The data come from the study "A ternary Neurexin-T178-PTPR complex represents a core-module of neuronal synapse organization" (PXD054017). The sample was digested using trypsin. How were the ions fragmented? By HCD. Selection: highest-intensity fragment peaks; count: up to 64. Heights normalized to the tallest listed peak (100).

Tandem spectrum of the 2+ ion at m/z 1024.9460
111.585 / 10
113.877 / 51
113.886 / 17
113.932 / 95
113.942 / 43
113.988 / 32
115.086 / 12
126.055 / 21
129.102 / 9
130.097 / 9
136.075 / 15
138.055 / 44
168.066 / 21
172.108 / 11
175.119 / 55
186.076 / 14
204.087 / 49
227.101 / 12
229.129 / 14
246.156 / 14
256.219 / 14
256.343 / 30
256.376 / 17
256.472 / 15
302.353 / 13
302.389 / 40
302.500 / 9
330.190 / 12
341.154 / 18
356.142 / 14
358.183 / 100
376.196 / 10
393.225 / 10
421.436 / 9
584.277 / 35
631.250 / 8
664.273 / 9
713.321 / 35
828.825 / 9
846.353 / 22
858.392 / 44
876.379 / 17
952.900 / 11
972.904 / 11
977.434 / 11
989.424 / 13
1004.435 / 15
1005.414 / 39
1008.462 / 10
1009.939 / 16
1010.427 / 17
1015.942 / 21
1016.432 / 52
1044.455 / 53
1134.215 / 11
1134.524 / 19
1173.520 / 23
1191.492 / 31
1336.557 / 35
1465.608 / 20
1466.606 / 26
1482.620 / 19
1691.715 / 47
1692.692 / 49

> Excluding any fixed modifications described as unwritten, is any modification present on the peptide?
Yes, the peptide is modified: propionamide on C14.

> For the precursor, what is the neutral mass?
(m/z − 1.00728) × 2 = 2047.877 Da.

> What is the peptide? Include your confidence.
  SGGRPEEYEGEYQC(pam)FAR - highly likely

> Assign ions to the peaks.
136.075: imm Y
175.119: y1
227.101: int PE
229.129: y2-NH3
246.156: y2
330.190: a4
341.154: b4-NH3
356.142: int PEE
358.183: b4
376.196: y3-NH3
393.225: y3
584.277: b6
713.321: b7
828.825: b14 2+
846.353: y13 2+
858.392: y6
876.379: b8
952.900: y15 2+
972.904: y16-NH3 2+
977.434: a9
1005.414: b9
1015.942: prec-H2O 2+
1016.432: prec-NH3 2+
1044.455: y8
1191.492: b11
1336.557: y10
1465.608: y11
1466.606: y11 isotope
1482.620: b13
1691.715: y13
1692.692: y13 isotope

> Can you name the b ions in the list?
b4, b6, b7, b8, b9, b11, b13 and b14.

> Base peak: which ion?
The ion b4 accounts for m/z 358.183: the first 4 residues (SGGR), charge 1+.